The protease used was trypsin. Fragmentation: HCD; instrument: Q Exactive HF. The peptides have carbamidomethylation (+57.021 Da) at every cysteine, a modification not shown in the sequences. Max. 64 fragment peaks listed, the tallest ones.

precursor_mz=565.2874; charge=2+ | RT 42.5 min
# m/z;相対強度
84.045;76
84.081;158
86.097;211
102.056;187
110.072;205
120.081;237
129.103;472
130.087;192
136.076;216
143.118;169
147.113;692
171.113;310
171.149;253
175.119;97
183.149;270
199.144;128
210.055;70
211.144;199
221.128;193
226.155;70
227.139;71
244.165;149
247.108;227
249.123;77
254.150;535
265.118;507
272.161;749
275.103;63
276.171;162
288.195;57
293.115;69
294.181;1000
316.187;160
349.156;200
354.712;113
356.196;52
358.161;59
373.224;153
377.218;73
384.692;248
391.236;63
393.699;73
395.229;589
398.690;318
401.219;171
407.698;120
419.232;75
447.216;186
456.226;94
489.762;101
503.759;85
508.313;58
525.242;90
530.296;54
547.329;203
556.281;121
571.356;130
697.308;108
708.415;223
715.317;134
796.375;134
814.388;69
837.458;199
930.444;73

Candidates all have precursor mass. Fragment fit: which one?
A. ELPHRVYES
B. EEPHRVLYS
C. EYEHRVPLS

Candidate C, EYEHRVPLS. Ion types: b and y; matched: 0 for A, 1 for B and 12 for C.

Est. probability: 99%
Assignments: 316.19 -> y3 | 571.36 -> y5 | 708.42 -> y6 | 354.71 -> y6++ | 837.46 -> y7 | 419.23 -> y7++ | 293.12 -> b2 | 715.32 -> b5 | 358.16 -> b5++ | 814.39 -> b6 | 407.70 -> b6++ | 456.23 -> b7++ | 275.10 -> b2-H2O | 697.31 -> b5-H2O | 349.16 -> b5-H2O++ | 796.38 -> b6-H2O | 398.69 -> b6-H2O++ | 447.22 -> b7-H2O++ | 503.76 -> b8-H2O++ | 102.06 -> a1 | 265.12 -> a2 | 556.28 -> p-H2O++ | 84.05 -> imm E-H2O | 86.10 -> imm L/I | 110.07 -> imm H | 136.08 -> imm Y